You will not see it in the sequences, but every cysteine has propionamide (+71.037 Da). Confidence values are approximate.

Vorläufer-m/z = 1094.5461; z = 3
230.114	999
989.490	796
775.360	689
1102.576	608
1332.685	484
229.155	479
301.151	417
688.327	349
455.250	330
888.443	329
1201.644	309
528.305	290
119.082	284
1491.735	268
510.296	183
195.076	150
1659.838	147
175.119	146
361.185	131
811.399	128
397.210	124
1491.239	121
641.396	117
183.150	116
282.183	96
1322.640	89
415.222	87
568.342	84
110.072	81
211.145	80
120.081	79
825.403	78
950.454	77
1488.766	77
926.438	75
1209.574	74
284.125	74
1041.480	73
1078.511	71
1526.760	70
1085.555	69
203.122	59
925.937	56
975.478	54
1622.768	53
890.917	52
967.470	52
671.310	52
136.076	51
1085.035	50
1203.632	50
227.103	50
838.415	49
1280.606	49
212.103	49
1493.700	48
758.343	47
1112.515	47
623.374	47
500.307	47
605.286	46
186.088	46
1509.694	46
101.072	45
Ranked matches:
1. TQAPIADDSTLHQMIGNGVMVITISPTEGER | 0.99
Elemental formula: C138H229N39O49S2
Intensity explained: 66%
Cleavages seen: 16 of 30
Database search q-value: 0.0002
Order not fixed by the main ion series: T1-Q2, P4-L11, H12-M14, G16-N17, P26-E28, G29-E30
Peak labels:
| m/z | ion |
|---|---|
| 101.072 | imm(Q) |
| 110.072 | imm(H) |
| 175.119 | y_1 |
| 183.150 | internal PI-CO |
| 211.145 | internal PI |
| 212.103 | b_2-H2O |
| 230.114 | b_2 |
| 282.183 | internal API |
| 284.125 | b_3-NH3 |
| 301.151 | b_3 |
| 361.185 | y_3 |
| 397.210 | internal PIAD |
| 688.327 | y_6 |
| 775.360 | y_7 |
| 888.443 | y_8 |
| 925.937 | b_18^2+ |
| 926.438 | b_18^2+ isotope |
| 975.478 | b_19^2+ |
| 989.490 | y_9 |
| 1085.035 | y_20^2+ |
| 1085.555 | y_10-NH3 |
| 1102.576 | y_10 |
| 1201.644 | y_11 |
| 1332.685 | y_12 |
| 1488.766 | y_14 |
| 1491.239 | y_28^2+ |
| 1491.735 | y_28^2+ isotope |
| 1509.694 | b_14 |
| 1526.760 | y_29^2+ |
| 1659.838 | y_16 |

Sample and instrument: Enzyme: trypsin. Tandem mass spectra were obtained on Q Exactive.